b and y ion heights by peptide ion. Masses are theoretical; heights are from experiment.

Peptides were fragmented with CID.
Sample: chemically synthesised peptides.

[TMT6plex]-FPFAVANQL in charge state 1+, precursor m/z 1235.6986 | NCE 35
377.24,130 <b1>
445.24,10 <y4>
474.29,20 <b2>
544.31,20 <y5>
615.35,20 <y6>
621.36,250 <b3>
692.40,729 <b4>
791.47,999 <b5>
859.47,659 <y8>
862.50,579 <b6>
976.55,549 <b7>
1104.60,879 <b8>

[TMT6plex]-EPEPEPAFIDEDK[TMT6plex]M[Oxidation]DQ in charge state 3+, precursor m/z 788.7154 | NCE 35
262.10,61 <y2>
359.21,77 <b1>
409.14,123 <y3>
456.27,15 <b2>
505.74,46 <y6²⁺>
563.25,338 <y7²⁺>
585.31,215 <b3>
619.79,108 <y8²⁺>
682.36,15 <b4>
693.33,230 <y9²⁺>
728.85,15 <y10²⁺>
766.40,215 <y4>
777.37,292 <y11²⁺>
811.40,599 <b5>
841.89,31 <y12²⁺>
881.42,353 <y5>
890.42,77 <y13²⁺>
908.46,15 <b6>
978.50,999 <b13²⁺>
979.49,615 <b7>
1003.47,77 <y15²⁺>
1010.47,123 <y6>
1052.02,784 <b14²⁺>
1109.53,645 <b15²⁺>
1125.49,384 <y7>
1126.56,461 <b8>
1238.58,108 <y8>
1239.65,169 <b9>
1354.67,31 <b10>
1385.65,15 <y9>

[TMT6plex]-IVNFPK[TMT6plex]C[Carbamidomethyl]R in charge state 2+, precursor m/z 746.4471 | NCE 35
335.15,20 <y2>
343.25,559 <b1>
395.23,20 <y4²⁺>
442.32,370 <b2>
468.77,60 <y5²⁺>
525.79,50 <y6²⁺>
556.37,559 <b3>
575.32,220 <y7²⁺>
579.38,70 <b6²⁺>
659.39,260 <b7²⁺>
692.41,310 <y3>
703.43,719 <b4>
789.46,699 <y4>
800.49,30 <b5>
936.53,360 <y5>
1050.57,609 <y6>
1149.64,999 <y7>
1157.74,30 <b6>
1317.78,210 <b7>

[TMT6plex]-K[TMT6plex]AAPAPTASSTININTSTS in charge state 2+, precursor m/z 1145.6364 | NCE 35
509.22,30 <y5>
587.43,260 <b1>
622.30,20 <y6>
627.38,90 <b9²⁺>
658.47,250 <b2>
670.90,40 <b10²⁺>
721.42,110 <b11²⁺>
729.50,519 <b3>
736.35,30 <y7>
777.97,140 <b12²⁺>
826.56,90 <b4>
834.99,999 <b13²⁺>
849.43,20 <y8>
891.53,899 <b14²⁺>
897.59,619 <b5>
948.55,549 <b15²⁺>
950.48,30 <y9>
994.64,20 <b6>
999.08,360 <b16²⁺>
1037.51,30 <y10>
1042.59,200 <b17²⁺>
1093.12,529 <b18²⁺>
1095.69,150 <b7>
1124.54,80 <y11>
1166.73,190 <b8>
1195.58,20 <y12>
1253.76,160 <b9>
1340.79,110 <b10>
1393.68,160 <y14>
1441.84,140 <b11>
1554.93,420 <b12>
1561.77,170 <y16>
1632.81,50 <y17>
1668.97,110 <b13>
1703.84,20 <y18>
1782.05,120 <b14>
1896.10,10 <b15>

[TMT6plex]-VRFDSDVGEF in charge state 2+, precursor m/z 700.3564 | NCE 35
329.24,10 <b1>
417.74,30 <b5²⁺>
451.22,10 <y4>
475.25,999 <b6²⁺>
485.34,20 <b2>
524.78,120 <b7²⁺>
553.30,200 <b8²⁺>
617.82,889 <b9²⁺>
653.28,20 <y6>
747.44,120 <b4>
834.47,10 <b5>
949.49,110 <b6>
1048.56,70 <b7>
1071.47,20 <y9>
1105.58,50 <b8>
1234.63,30 <b9>

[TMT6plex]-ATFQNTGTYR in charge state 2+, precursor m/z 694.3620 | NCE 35
301.21,430 <b1>
338.18,80 <y2>
356.17,10 <y6²⁺>
402.26,310 <b2>
439.23,30 <y3>
496.25,170 <y4>
544.26,10 <y9²⁺>
549.32,300 <b3>
597.30,170 <y5>
677.38,589 <b4>
711.34,230 <y6>
791.42,410 <b5>
839.40,350 <y7>
892.47,410 <b6>
949.49,300 <b7>
986.47,500 <y8>
1050.54,509 <b8>
1087.52,999 <y9>
1213.61,340 <b9>

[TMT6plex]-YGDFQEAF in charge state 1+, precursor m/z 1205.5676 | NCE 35
393.23,50 <b1>
450.26,40 <b2>
565.28,749 <b3>
712.35,170 <b4>
840.41,420 <b5>
969.45,999 <b6>
1040.49,799 <b7>

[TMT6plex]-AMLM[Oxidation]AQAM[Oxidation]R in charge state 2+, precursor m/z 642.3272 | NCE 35
301.21,500 <b1>
432.25,500 <b2>
545.33,999 <b3>
891.46,500 <b6>
962.50,500 <b7>
983.45,500 <y8>

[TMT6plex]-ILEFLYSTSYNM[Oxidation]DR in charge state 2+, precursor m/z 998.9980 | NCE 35
343.25,301 <b1>
437.18,16 <y3>
456.34,301 <b2>
551.22,63 <y4>
585.38,777 <b3>
714.29,79 <y5>
732.45,666 <b4>
801.32,159 <y6>
827.87,16 <y13²⁺>
845.53,999 <b5>
902.37,159 <y7>
989.40,285 <y8>
1008.60,412 <b6>
1095.63,206 <b7>
1152.46,523 <y9>
1196.68,63 <b8>
1265.55,380 <y10>
1283.71,63 <b9>
1412.62,428 <y11>
1541.66,222 <y12>
1560.81,95 <b11>
1654.74,365 <y13>
1822.88,270 <b13>

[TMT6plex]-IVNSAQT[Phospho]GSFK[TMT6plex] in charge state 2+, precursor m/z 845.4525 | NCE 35
343.25,220 <b1>
376.28,200 <y1>
442.32,110 <b2>
523.34,150 <y2>
524.26,40 <y7²⁺>
556.37,120 <b3>
567.77,10 <y8²⁺>
610.38,60 <y3>
624.79,30 <y9²⁺>
643.40,100 <b4>
667.40,999 <y4>
714.43,190 <b5>
976.47,10 <y6>
1023.51,20 <b7>
1047.51,40 <y7>
1080.53,10 <b8>
1134.54,60 <y8>
1167.56,30 <b9>
1248.58,130 <y9>
1314.63,60 <b10>
1347.65,100 <y10>

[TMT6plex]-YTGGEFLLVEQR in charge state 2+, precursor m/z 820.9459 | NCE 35
303.18,689 <y2>
393.23,509 <b1>
432.22,110 <y3>
494.28,240 <b2>
531.29,170 <y4>
551.30,140 <b3>
608.32,120 <b4>
644.37,240 <y5>
737.37,849 <b5>
757.46,180 <y6>
884.44,849 <b6>
904.53,589 <y7>
997.52,999 <b7>
1033.57,90 <y8>
1090.59,170 <y9>
1110.60,919 <b8>
1147.61,649 <y10>
1209.67,619 <b9>
1248.66,929 <y11>
1338.71,839 <b10>
1466.77,220 <b11>